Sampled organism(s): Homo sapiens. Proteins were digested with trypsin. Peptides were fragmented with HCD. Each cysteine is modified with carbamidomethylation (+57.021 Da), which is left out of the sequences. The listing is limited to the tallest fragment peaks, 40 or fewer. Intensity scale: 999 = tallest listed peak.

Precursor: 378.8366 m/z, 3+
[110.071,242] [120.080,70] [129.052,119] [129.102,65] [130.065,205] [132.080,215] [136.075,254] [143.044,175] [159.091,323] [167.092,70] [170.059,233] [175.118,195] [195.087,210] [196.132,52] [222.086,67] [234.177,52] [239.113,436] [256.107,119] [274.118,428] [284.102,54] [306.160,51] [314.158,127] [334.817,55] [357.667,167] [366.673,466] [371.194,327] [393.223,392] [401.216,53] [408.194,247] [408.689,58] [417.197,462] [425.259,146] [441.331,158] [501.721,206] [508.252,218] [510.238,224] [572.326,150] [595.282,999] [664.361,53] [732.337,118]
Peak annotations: y1 at 175.118 | y3 at 393.223 | y4 at 508.252 | y5 at 595.282 | y6 at 732.337 | y6^2 at 366.673 | y7^2 at 417.197 | y8^2 at 510.238 | y6-H2O^2 at 357.667 | y7-H2O^2 at 408.194 | y8-NH3^2 at 501.721 | b2-H2O at 284.102 | a2 at 274.118 | int(TH) at 239.113 | Imm-H at 110.071 | Imm-F at 120.080 | Imm-W at 159.091
ID: N[+0.9840]WTHSDAFR
P(correct): 99%
Competing matches: n/a
Modified residues: deamidation on N1 | Elemental formula: C50H67N15O16 | Theoretical neutral mass: 1133.4890 Da | Error: -0.9 ppm | Explained intensity: 64% | Bond coverage: 7 of 8 | From protein: Alpha-protein kinase 1 (ALPK1, Q96QP1) | Precursor neutral mass: 1133.488 Da | Residues whose order the peaks leave open: A7-F8